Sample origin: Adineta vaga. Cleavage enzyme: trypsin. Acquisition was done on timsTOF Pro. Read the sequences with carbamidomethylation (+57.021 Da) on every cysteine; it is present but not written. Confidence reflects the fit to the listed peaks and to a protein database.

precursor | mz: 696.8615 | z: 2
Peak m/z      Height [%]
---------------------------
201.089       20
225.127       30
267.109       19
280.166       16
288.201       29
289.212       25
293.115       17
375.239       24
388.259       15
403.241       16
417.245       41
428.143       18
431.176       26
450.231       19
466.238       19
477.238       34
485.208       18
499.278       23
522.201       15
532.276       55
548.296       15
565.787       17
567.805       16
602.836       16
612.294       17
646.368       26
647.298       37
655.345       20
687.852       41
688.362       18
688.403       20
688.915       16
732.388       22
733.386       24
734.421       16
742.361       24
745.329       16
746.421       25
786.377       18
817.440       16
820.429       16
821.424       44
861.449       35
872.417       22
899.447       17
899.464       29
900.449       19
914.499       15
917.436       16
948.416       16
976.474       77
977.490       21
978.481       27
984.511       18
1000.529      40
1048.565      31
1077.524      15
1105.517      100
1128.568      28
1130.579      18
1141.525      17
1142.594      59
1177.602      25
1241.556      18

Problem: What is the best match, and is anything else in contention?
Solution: AYEILRDDELR, probability 0.99

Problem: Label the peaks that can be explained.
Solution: y2 at 288.201 | y3 at 417.245 | y7-17^2 at 450.231 | b4 at 477.238 | y4 at 532.276 | y5 at 647.298 | precursor-18^2 at 687.852 | b6 at 746.421 | y6-17 at 786.377 | b7 at 861.449 | y7-17 at 899.464 | b8 at 976.474 | a9 at 1077.524 | b9 at 1105.517

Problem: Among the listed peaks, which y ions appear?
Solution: y2, y3, y4 and y5.

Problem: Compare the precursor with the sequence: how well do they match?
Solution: The computed m/z is 696.8595; the error is therefore +2.8 ppm.

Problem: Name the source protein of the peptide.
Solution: DnaJ homolog subfamily C member 10 (EDS130_LOCUS11356, A0A814BWA9, Adineta ricciae), residues 79 to 89; the same sequence is also encoded elsewhere (other genes: 9).

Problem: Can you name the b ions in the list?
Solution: b4, b6, b7, b8 and b9.